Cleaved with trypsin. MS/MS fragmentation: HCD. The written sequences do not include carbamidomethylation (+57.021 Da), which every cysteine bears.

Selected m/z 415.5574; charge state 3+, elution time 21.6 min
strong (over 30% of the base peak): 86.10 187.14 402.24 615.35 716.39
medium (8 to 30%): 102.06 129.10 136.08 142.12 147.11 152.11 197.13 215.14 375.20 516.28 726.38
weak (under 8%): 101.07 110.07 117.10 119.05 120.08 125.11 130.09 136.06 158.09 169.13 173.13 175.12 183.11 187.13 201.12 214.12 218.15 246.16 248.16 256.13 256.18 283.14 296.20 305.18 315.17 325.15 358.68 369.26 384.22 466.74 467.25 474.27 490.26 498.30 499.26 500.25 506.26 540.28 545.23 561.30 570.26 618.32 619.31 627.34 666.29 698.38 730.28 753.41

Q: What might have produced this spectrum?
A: RVLEEGSVEAR
Posterior probability: 99%

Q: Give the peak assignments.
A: 86.10 immonium L/I, 375.20 y3, 102.06 immonium E, 498.30 b4, 175.12 y1, 246.16 y2, 369.26 b3, 618.32 y6, 474.27 y4, 627.34 b5, 561.30 y5, 158.09 y1-NH3, 256.18 b2
Another precursor seems to contribute: LTVNPGTK (2+, m/z 415.24): 147.11 y1, 215.14 b2, 248.16 y2, 305.18 y3, 402.24 y4, 516.28 y5, 615.35 y6, 716.39 y7